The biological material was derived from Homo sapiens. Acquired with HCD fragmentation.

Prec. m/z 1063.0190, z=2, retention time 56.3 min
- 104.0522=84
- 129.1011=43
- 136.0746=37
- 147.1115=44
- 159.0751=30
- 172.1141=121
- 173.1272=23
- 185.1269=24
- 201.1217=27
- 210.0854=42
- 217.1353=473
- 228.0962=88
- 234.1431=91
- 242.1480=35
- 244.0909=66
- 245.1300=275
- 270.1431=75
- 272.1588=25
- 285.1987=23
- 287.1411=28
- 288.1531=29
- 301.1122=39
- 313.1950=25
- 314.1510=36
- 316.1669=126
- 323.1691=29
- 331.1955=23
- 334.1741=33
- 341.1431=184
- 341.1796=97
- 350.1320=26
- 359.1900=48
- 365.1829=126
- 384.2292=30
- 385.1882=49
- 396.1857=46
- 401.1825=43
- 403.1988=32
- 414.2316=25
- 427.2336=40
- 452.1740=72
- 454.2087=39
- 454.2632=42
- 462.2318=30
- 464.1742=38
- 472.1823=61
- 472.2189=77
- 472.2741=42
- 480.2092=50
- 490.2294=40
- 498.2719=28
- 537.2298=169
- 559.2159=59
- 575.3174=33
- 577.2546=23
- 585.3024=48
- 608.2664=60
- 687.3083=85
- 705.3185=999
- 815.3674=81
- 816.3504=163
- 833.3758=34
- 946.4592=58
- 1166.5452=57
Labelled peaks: 147.1115 -> y1 | 234.1431 -> y2 | 365.1829 -> y3 | 480.2092 -> y4 | 537.2298 -> y5 | 608.2664 -> y6 | 705.3185 -> y7 | 833.3758 -> y8 | 946.4592 -> y9 | 1166.5452 -> y11 | 245.1300 -> b2 | 316.1669 -> b3 | 403.1988 -> b4 | 490.2294 -> b5 | 129.1011 -> y1-H2O | 687.3083 -> y7-H2O | 815.3674 -> y8-H2O | 816.3504 -> y8-NH3 | 385.1882 -> b4-H2O | 472.2189 -> b5-H2O | 585.3024 -> b6-H2O | 217.1353 -> a2 | 462.2318 -> a5 | 159.0751 -> internal AS | 173.1272 -> internal SL-CO | 185.1269 -> internal IA | 201.1217 -> internal SL | 242.1480 -> internal LQ | 244.0909 -> internal NE | 270.1431 -> internal SSL-H2O | 272.1588 -> internal IAS | 288.1531 -> internal SSL | 301.1122 -> internal NEG | 334.1741 -> internal GYL | 341.1431 -> internal PAGD | 350.1320 -> internal EGY | 359.1900 -> internal IASS | 464.1742 -> internal NEGY | 472.1823 -> internal PAGDM | 559.2159 -> internal PAGDMS | 104.0522 -> imm. M | 136.0746 -> imm. Y
Top candidate: MIASSLLNEGYLQPAGDMSK
Confidence in the match: almost certain
Modified residues: none
Elemental formula: C91H149N23O31S2
Calculated monoisotopic mass: 2124.0231 Da
Intensity explained: 81%
Protein: Pleckstrin (PLEK, P08567)
Residues: 179-198
Organism: Homo sapiens